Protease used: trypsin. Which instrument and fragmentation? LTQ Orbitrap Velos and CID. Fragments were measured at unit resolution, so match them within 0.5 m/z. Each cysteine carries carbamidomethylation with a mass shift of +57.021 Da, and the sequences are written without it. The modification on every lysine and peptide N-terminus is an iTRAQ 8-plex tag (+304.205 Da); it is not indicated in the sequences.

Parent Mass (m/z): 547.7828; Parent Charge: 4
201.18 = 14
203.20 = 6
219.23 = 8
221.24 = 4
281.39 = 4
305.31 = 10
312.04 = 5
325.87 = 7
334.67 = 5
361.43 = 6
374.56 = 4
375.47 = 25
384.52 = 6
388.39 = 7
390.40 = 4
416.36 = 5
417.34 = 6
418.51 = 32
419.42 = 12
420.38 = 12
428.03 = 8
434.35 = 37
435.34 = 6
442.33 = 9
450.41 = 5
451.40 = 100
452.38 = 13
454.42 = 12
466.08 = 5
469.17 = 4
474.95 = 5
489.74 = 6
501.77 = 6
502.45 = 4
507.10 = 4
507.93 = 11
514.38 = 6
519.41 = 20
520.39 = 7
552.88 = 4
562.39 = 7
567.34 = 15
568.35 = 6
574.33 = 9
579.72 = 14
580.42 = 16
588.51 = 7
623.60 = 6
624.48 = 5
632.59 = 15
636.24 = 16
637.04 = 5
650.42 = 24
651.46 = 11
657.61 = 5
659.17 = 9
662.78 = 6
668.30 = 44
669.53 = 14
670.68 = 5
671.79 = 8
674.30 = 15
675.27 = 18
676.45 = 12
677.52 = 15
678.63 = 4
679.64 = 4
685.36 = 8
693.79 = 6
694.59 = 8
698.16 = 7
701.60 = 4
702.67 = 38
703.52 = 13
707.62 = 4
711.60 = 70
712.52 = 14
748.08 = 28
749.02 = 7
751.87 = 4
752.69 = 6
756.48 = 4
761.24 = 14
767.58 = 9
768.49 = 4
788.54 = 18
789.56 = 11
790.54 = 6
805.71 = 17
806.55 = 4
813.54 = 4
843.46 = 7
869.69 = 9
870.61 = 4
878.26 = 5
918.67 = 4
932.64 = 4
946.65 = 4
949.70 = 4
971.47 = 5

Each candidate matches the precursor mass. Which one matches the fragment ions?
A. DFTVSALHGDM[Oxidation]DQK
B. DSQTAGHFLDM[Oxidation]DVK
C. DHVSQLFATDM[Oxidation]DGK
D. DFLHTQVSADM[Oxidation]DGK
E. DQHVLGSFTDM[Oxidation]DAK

Best fit: A
The matched b and y ions number 19 for A, 8 for B, 7 for C, 9 for D and 9 for E.

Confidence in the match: confident, 99%
Peak labels: 451.40 -> y1, 711.60 -> y10²⁺, 668.30 -> b3 or y9²⁺, 702.67 -> y10-H2O²⁺, 434.35 -> y1-NH3, 748.08 -> b11²⁺, 650.42 -> b3-H2O, 805.71 -> b12²⁺, 567.34 -> b2, 632.59 -> y8²⁺, 674.30 -> b10²⁺, 761.24 -> y11²⁺, 452.38 -> y1 isotope, 420.38 -> b1, 651.46 -> b3-H2O isotope, 869.69 -> b13²⁺, 767.58 -> b4, 694.59 -> y3, 435.34 -> y1-NH3 isotope, 568.35 -> b2 isotope, 768.49 -> b4 isotope